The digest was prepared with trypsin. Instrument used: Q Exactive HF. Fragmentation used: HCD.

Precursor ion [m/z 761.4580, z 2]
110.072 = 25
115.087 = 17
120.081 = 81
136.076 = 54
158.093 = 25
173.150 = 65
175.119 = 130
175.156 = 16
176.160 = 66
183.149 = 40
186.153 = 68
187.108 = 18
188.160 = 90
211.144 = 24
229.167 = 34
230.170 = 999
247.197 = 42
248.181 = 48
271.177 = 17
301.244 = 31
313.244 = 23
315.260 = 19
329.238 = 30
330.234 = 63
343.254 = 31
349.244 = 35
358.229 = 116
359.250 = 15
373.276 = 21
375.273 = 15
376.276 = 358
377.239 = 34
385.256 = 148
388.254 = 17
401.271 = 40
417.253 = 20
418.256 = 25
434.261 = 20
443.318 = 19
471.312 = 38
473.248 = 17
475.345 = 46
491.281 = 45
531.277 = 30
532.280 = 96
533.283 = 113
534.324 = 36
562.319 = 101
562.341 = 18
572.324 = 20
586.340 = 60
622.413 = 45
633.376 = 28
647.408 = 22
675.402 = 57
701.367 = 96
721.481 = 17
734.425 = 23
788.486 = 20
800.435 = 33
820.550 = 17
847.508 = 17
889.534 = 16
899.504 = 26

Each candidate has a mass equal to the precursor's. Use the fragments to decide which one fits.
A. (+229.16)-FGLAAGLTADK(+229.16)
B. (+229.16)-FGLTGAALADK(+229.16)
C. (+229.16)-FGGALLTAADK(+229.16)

Which one? C, (+229.16)-FGGALLTAADK(+229.16).

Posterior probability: 99%
Fragment assignments: 230.170 cleaved tag, 376.276 y1, 562.319 b4, 120.081 immonium F, 675.402 b5, 491.281 b3, 534.324 a4, 349.244 a1, 377.239 b1, 633.376 y4, 734.425 y5, 647.408 a5, 788.486 b6, 434.261 b2, 562.341 y3, 847.508 y6, 889.534 b7, 359.250 y1-NH3